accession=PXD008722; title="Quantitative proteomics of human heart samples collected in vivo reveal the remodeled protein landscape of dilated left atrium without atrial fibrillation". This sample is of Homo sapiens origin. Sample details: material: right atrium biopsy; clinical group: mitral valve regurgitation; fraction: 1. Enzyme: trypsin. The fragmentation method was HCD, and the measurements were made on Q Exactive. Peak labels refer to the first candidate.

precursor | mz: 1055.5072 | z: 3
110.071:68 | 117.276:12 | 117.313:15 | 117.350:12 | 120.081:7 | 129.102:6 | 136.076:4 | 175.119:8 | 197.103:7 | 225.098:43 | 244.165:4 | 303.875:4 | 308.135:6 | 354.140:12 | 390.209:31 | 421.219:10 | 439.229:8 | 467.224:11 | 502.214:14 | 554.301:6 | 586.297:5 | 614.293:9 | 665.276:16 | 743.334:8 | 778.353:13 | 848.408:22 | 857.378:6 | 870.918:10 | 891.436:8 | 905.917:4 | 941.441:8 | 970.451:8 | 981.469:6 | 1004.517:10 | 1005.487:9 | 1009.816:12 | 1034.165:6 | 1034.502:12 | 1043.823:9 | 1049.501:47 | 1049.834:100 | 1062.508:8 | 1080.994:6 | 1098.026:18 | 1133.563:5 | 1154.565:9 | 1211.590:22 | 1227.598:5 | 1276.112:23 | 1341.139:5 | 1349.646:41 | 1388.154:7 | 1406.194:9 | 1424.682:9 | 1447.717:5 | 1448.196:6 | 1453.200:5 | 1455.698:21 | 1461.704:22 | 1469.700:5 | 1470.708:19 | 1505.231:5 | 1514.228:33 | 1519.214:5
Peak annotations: [(110.071, "imm H"), (120.081, "imm F"), (136.076, "imm Y"), (175.119, "y1+"), (197.103, "a2+"), (225.098, "b2+"), (354.140, "b3+"), (390.209, "y3+"), (439.229, "a4+"), (467.224, "b4+"), (586.297, "a5+"), (614.293, "b5+"), (743.334, "b6+"), (778.353, "y6+"), (848.408, "y13++"), (857.378, "b7+"), (870.918, "b15++"), (891.436, "y7+"), (905.917, "y14++"), (941.441, "y15++"), (1004.517, "y8+"), (1005.487, "y16++"), (1009.816, "y25+++"), (1049.501, "p-H2O+++"), (1049.834, "p-NH3+++"), (1062.508, "y17++"), (1080.994, "b18++"), (1098.026, "y18++"), (1133.563, "y9+"), (1154.565, "y19++"), (1211.590, "y20++"), (1276.112, "y21++"), (1341.139, "y22-NH3++"), (1349.646, "y22++"), (1388.154, "b23++"), (1406.194, "y23++"), (1424.682, "y11+"), (1461.704, "y24-H2O++"), (1469.700, "b13+"), (1470.708, "y24++"), (1505.231, "y25-H2O++"), (1514.228, "y25++")]
Proposed peptides:
- HST[Formyl]IFENLANKADRDQYELLC[Carbamidomethyl]LDNTR	85%
Modifications: formylation on T3 and carbamidomethylation on C21; Monoisotopic mass: 3163.4993 Da; Intensity explained: 79%; Measured neutral mass: 3163.500 Da; Order not fixed by the main ion series: R14-D15, Q16-Y17, C21-D23, N24-T25